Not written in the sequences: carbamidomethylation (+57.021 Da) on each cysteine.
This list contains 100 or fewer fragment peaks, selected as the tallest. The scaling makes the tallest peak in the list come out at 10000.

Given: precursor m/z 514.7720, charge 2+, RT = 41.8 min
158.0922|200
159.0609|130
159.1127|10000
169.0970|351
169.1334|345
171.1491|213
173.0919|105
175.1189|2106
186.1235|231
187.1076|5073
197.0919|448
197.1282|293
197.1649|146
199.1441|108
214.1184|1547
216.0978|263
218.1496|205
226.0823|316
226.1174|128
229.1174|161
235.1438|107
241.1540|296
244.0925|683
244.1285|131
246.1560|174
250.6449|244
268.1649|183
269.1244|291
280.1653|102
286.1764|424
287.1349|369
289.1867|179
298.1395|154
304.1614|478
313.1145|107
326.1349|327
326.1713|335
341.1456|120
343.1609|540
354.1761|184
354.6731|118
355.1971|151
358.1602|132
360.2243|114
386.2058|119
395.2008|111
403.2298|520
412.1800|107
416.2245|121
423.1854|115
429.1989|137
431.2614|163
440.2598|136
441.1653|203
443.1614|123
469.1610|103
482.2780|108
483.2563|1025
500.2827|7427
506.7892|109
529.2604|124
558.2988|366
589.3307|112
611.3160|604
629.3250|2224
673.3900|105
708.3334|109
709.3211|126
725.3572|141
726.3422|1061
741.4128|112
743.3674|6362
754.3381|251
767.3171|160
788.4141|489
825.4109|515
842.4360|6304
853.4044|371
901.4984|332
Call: SVVNEPVER, probability 99%
PTMs: none; Chemical formula: C43H73N13O16; Theoretical neutral mass: 1027.5298 Da; Precursor mass error: -0.4 ppm; Bond coverage: 7 of 8; From protein: Na(+)-translocating NADH-quinone reductase subunit F (nqrF, Q5LLL7); Location: 200-208; Organism: Ruegeria pomeroyi; Measured neutral mass: 1027.529 Da; Order not fixed by the main ion series: S1-V2
Marked peaks:
y1-NH3: 158.0922
a2: 159.1127
b2-H2O: 169.0970
int. PV-CO: 169.1334
int. VV-CO: 171.1491
y1: 175.1189
int. VN-CO: 186.1235
b2: 187.1076
int. PV: 197.1282
int. VV: 199.1441
int. VN: 214.1184
int. NE-CO: 216.0978
int. NE-H2O: 226.0823
int. VE: 229.1174
int. NE: 244.0925
y4^2: 250.6449
b3-H2O: 268.1649
b3: 286.1764
y2-NH3: 287.1349
y2: 304.1614
int. EPV: 326.1713
int. NEP: 341.1456
int. VNE: 343.1609
y3-NH3: 386.2058
y3: 403.2298
y4-NH3: 483.2563
y4: 500.2827
b5: 529.2604
y5-H2O: 611.3160
y5: 629.3250
y6-H2O: 725.3572
y6-NH3: 726.3422
y6: 743.3674
y7-NH3: 825.4109
y7: 842.4360
Further peaks fit a co-eluting peptide: KLDEIAAAAK/2 at m/z 515.30, with y2 218.1496, y3 289.1867, y4 360.2243, y5 431.2614, y7 673.3900, b7 741.4128, y8 788.4141, y9 901.4984

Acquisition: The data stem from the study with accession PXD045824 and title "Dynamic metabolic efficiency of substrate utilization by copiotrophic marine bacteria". The study covers Alteromonas macleodii and Ruegeria pomeroyi DSS-3. Sample details: strain: DSS-3; material: cells; medium: glucose + acetate. Proteins were subjected to digestion with trypsin. MS used: Orbitrap Fusion.